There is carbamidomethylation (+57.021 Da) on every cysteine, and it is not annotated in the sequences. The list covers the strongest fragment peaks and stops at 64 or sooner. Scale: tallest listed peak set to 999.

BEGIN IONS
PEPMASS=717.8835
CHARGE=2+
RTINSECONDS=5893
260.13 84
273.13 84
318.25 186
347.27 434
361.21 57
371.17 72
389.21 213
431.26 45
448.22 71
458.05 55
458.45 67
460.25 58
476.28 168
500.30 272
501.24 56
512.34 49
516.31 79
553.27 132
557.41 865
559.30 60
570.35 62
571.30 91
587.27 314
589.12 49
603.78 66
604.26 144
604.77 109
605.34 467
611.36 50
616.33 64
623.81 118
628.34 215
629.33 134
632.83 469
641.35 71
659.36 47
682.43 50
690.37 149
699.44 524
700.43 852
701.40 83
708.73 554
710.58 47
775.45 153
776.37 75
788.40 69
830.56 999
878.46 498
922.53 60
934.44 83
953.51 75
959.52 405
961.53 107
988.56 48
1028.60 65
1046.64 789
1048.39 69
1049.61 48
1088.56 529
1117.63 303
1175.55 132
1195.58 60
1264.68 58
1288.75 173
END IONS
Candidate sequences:
- GIFASEICPISLK 99%
PTMs: only the fixed ones | Theoretical neutral mass: 1433.7588 Da | Protein match: Uncharacterized protein (AB1Y20_002845, A0AB34JAB4) | Position in protein: 197-209 | Order taken from the database: G1-I2, I7-C8
Identified fragments: 260.13 y2 | 347.27 y3 | 460.25 y4 | 557.41 y5 | 830.56 y7 | 959.52 y8 | 1046.64 y9 | 1117.63 y10 | 559.30 y10++ | 1264.68 y11 | 632.83 y11++ | 318.25 b3 | 389.21 b4 | 476.28 b5 | 605.34 b6 | 878.46 b8 | 1088.56 b10 | 1175.55 b11 | 1288.75 b12 | 1028.60 y9-H2O | 371.17 b4-H2O | 587.27 b6-H2O | 361.21 a4 | 448.22 a5 | 700.43 b7-H2O or y6-NH3 | 708.73 parent-H2O++

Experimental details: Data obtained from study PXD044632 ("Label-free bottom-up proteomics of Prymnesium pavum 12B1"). The biological source of the sample is Prymnesium parvum. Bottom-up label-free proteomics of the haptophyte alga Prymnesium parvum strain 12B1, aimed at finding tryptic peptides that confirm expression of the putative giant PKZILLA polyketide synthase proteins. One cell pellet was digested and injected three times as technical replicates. The sample: strain: 12B1; material: lyophilized cell pellet; extract: tryptic peptides (urea/SDS lysate). The protease here was trypsin. Instrument: Orbitrap Fusion (fragmentation by CID). Expect fragment mass errors of up to 0.5 m/z.